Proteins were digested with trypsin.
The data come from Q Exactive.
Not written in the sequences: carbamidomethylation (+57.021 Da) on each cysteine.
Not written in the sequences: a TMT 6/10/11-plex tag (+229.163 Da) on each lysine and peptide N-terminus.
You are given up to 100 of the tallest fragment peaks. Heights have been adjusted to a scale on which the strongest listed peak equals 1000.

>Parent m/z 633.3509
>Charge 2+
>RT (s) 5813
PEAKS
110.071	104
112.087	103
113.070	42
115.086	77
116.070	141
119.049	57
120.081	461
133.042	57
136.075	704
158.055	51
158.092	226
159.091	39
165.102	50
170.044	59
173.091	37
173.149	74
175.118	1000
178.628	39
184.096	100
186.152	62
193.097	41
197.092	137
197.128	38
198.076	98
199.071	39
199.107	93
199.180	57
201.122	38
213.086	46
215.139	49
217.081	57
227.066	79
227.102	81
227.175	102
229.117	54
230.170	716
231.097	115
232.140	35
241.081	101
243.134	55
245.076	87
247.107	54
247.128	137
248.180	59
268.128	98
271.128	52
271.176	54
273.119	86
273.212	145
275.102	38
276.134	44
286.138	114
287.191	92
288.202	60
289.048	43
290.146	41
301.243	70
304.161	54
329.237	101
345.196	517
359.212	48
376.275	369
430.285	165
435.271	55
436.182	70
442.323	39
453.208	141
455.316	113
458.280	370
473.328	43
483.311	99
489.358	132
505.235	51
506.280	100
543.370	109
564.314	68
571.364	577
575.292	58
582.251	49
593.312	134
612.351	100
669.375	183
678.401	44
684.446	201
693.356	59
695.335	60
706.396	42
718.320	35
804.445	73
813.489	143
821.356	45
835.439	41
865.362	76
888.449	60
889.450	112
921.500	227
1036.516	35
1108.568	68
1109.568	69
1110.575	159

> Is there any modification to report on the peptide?
Yes, it has deamidation on Q5.

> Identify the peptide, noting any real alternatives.
DILIQ[Deamidated]YDR (99%)

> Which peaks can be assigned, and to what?
mz,ion
112.087,imm. R-NH3
136.075,imm. Y
158.092,y(1)-NH3
175.118,y(1)
230.170,intact tag
273.119,y(2)-NH3
290.146,y(2)
345.196,b(1)
430.285,a(2)
436.182,y(3)-NH3
453.208,y(3)
458.280,b(2)
543.370,a(3)
571.364,b(3)
582.251,y(4)
684.446,b(4)
695.335,y(5)
813.489,b(5)
921.500,y(7)

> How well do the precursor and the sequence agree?
Compared with the calculated m/z (633.3506), the error amounts to +0.5 ppm.